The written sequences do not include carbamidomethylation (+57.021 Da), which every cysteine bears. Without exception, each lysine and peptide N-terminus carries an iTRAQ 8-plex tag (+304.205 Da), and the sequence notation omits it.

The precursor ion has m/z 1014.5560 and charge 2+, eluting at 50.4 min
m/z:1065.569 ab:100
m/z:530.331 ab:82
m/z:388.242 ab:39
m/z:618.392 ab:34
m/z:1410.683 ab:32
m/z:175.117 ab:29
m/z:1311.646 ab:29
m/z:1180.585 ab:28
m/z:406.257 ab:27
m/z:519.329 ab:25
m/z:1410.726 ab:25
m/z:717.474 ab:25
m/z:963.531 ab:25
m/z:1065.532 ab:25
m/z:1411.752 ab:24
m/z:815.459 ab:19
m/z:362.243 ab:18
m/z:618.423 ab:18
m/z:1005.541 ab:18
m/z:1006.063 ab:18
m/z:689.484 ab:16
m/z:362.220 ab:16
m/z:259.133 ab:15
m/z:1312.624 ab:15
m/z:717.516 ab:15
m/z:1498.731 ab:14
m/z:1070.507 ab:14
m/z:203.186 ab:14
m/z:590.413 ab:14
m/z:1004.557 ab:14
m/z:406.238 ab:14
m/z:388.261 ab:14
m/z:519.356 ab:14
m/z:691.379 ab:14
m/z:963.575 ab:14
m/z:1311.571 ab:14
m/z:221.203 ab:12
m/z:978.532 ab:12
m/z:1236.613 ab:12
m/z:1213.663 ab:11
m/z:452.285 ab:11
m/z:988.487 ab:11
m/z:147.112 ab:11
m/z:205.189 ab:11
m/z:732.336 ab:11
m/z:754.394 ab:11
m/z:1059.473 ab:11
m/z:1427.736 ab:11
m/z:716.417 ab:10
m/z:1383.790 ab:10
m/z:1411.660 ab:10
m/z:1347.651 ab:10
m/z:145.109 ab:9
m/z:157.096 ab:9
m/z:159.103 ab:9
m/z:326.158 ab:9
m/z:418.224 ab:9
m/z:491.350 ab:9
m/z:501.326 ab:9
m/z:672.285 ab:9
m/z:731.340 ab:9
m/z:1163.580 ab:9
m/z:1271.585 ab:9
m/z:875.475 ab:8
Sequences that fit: {"TIVVMDSYGIDLLER": "almost certain"}
Mods: only the fixed ones
Formula: C83[13C]7H150N21[15N]O28S
Precursor mass error: +2.9 ppm
Intensity explained: 45%
Source protein: Long-chain-fatty-acid--CoA ligase (ACSL1, A0ABI7X0R7)
Taxon: Felis catus
Residues whose order the peaks leave open: I2-V3, G9-D11, L12-E14
Interpreted peaks: 175.117 y1, 406.257 b1, 491.350 a2, 501.326 b2-H2O, 530.331 y4, 590.413 a3, 618.423 b3, 689.484 a4, 717.474 b4, 815.459 y7, 963.531 b6, 978.532 y8, 1005.541 p-H2O++, 1065.569 y9, 1163.580 y10-NH3, 1180.585 y10, 1213.663 b8, 1311.646 y11, 1410.683 y12

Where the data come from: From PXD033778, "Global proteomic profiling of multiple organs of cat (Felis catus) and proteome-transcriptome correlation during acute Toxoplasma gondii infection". The sample was sourced from Felis catus. Experimental condition: time: 7 days post-infection. Digested with trypsin. Measurements were performed with TripleTOF 5600 as the instrument.